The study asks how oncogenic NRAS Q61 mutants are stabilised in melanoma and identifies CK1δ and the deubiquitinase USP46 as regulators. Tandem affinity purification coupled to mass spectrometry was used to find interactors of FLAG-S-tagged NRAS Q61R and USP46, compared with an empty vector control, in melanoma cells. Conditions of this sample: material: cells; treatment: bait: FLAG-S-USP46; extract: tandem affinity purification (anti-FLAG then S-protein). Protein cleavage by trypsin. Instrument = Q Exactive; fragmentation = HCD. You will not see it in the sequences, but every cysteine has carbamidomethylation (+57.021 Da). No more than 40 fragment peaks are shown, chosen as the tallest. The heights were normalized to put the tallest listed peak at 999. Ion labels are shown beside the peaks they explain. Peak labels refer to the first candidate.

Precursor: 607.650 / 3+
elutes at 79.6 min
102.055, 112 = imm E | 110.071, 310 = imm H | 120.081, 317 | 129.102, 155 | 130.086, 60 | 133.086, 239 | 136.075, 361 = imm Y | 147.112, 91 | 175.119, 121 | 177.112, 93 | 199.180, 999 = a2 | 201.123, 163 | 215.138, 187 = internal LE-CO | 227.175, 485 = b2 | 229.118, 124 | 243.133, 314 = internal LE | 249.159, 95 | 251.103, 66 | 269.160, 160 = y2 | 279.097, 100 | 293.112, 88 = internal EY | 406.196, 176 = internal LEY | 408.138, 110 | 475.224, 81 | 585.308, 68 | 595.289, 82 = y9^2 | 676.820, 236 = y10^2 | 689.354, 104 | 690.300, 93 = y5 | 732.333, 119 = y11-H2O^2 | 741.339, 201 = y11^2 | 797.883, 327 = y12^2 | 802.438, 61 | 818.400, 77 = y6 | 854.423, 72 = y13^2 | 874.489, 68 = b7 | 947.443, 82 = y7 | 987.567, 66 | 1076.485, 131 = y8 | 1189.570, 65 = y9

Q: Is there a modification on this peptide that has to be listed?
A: Modifications to report: none.

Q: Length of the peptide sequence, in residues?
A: It contains 14 residues.

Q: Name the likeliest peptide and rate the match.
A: {"LLLEYLEEKYEEHL": "99%"}